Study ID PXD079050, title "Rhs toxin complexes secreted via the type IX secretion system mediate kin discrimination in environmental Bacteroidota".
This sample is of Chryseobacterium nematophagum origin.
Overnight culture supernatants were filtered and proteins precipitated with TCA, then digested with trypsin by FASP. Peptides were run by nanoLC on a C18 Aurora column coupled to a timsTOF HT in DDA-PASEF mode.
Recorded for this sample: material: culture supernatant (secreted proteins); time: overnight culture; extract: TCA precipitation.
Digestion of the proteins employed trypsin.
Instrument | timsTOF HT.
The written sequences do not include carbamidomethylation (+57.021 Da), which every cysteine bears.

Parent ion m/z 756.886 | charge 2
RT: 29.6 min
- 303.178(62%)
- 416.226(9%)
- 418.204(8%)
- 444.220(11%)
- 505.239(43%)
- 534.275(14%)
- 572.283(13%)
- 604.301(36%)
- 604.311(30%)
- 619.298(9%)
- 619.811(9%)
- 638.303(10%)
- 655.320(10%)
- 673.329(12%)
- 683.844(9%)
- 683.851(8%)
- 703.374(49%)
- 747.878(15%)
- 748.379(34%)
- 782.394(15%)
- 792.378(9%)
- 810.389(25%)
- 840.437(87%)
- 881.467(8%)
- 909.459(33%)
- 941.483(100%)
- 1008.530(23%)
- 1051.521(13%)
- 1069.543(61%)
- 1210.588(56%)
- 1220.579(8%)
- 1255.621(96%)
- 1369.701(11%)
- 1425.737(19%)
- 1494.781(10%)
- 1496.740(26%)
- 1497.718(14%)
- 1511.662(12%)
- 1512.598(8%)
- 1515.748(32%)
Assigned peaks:
* 303.18 = y(2)
* 418.20 = y(3)
* 505.24 = y(4)
* 604.30 = y(5)
* 703.37 = y(6)
* 840.44 = y(7)
* 941.48 = y(8)
* 1069.54 = y(9)
* 1255.62 = y(10)
* 1425.74 = y(12)
* 444.22 = b(4)
* 572.28 = b(5)
* 673.33 = b(6)
* 810.39 = b(7)
* 909.46 = b(8)
* 1008.53 = b(9)
* 1210.59 = b(11)
* 1051.52 = y(9)-H2O
* 655.32 = b(6)-H2O
* 792.38 = b(7)-H2O
* 416.23 = a(4)
* 782.39 = a(7)
* 881.47 = a(8)
* 747.88 = prec-H2O 2+
* 748.38 = prec-NH3 2+
Possible peptides:
* SGLWQTHVVSDQR - 0.99
PTMs: none; Precursor neutral mass: 1511.757 Da; Stretches of unproven order: G2-L3, Q12-R13